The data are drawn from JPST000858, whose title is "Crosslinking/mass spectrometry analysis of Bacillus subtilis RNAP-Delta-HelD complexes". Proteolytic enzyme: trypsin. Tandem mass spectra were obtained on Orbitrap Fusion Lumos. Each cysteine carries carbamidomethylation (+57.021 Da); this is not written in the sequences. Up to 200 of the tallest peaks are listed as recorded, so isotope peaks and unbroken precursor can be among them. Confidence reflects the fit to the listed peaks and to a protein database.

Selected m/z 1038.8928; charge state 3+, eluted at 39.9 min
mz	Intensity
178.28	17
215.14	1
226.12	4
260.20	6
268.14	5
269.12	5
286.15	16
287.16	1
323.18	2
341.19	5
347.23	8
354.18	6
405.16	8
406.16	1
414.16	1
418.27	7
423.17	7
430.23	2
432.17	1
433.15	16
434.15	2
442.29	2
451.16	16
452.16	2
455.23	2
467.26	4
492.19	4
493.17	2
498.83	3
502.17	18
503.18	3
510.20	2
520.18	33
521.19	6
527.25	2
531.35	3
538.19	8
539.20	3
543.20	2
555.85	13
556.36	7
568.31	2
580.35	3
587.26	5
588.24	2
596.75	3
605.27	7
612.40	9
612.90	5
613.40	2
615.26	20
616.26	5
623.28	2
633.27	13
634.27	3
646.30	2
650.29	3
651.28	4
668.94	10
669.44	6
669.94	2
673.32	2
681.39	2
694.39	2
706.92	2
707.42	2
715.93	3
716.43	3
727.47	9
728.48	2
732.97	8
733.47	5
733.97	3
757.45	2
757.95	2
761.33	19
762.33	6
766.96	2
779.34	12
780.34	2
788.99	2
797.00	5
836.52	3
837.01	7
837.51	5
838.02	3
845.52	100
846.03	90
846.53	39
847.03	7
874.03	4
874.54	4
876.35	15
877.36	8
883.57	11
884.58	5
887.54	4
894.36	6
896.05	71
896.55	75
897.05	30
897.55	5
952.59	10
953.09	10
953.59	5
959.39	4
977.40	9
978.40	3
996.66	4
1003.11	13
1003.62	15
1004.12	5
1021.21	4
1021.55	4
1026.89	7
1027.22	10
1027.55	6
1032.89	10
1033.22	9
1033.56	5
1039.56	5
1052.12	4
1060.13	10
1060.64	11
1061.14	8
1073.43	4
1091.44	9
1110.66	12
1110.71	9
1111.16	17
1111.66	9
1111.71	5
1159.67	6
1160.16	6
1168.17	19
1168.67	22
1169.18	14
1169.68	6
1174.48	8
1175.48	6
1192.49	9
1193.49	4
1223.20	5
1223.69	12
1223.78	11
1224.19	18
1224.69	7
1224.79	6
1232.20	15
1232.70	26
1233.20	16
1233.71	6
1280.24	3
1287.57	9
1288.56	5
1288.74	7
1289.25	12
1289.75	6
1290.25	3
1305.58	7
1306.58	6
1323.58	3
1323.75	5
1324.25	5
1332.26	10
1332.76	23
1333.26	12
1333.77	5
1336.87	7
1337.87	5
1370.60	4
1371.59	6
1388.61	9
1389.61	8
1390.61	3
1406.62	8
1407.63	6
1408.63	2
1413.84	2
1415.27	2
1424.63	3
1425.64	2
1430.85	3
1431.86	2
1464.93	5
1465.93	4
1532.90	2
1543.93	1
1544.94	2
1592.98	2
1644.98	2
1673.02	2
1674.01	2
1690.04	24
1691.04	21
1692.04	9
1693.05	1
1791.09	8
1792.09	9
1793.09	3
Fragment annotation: 260.20 = y2 +IK, 347.23 = y3 +S, 418.27 = y4 +A, 531.35 = y5 +I, 727.47 = y7 +PV, 883.57 = y8 +R, 442.29 = y8²⁺, 996.66 = y9 +I, 498.83 = y9²⁺, 1110.71 = y10 +N, 555.85 = y10²⁺, 1223.78 = y11 +I, 612.40 = y11²⁺, 1336.87 = y12 +L, 668.94 = y12²⁺, 1464.93 = y13 +Q, 732.97 = y13²⁺, 1592.98 = y14 +Q, 797.00 = y14²⁺, 1690.04 = y15 +P, 845.52 = y15²⁺, 1791.09 = y16 +T, 896.05 = y16²⁺, 952.59 = y17²⁺ +I, 1232.70 = y22²⁺, 1415.27 = y25²⁺ +MSF, 286.15 = b2 +ER, 1673.02 = y15-NH3, 836.52 = y15-H2O²⁺, 837.01 = y15-NH3²⁺, 887.54 = y16-NH3²⁺, 1159.67 = y21-H2O²⁺, 1223.69 = y22-H2O²⁺, 268.14 = b2-H2O, 269.12 = b2-NH3, 1032.89 = precursor-H2O³⁺, 215.14 = int IT, 226.12 = int PQ, 354.18 = int PQQ, 455.23 = int TPQQ, 467.26 = int PQQL, 580.35 = int PQQLI, 694.39 = int PQQLIN, 287.16 = b2 iso1, 556.36 = y10²⁺ iso1, 612.90 = y11²⁺ iso1, 613.40 = y11²⁺ iso2, 669.44 = y12²⁺ iso1, 669.94 = y12²⁺ iso2, 728.48 = y7 iso1, 733.47 = y13²⁺ iso1, 733.97 = y13²⁺ iso2, 837.51 = y15-NH3²⁺ iso1, 838.02 = y15-NH3²⁺ iso2, 846.03 = y15²⁺ iso1, 846.53 = y15²⁺ iso2, 847.03 = y15²⁺ iso3, 884.58 = y8 iso1, 896.55 = y16²⁺ iso1, 897.05 = y16²⁺ iso2, 897.55 = y16²⁺ iso3, 953.09 = y17²⁺ iso1, 953.59 = y17²⁺ iso2, 1033.22 = precursor-H2O³⁺ iso1, 1033.56 = precursor-H2O³⁺ iso2, 1111.71 = y10 iso1, 1160.16 = y21-H2O²⁺ iso1, 1224.19 = y22-H2O²⁺ iso1, 1224.69 = y22-H2O²⁺ iso2, 1224.79 = y11 iso1, 1233.20 = y22²⁺ iso1, 1233.71 = y22²⁺ iso2, 1337.87 = y12 iso1, 1465.93 = y13 iso1, 1674.01 = y15-NH3 iso1, 1691.04 = y15 iso1, 1692.04 = y15 iso2, 1693.05 = y15 iso3, 1792.09 = y16 iso1, 1793.09 = y16 iso2
Candidate sequences: {"ERMSFQDTESITPQQLINIRPVIASIK": "confident"}
Elemental formula: C136H228N38O43S
Error: +0.7 ppm
Observed mass: 3113.657 Da
Stretches of unproven order: E1-R2, M3-F5, Q6-S10, P21-V22, I26-K27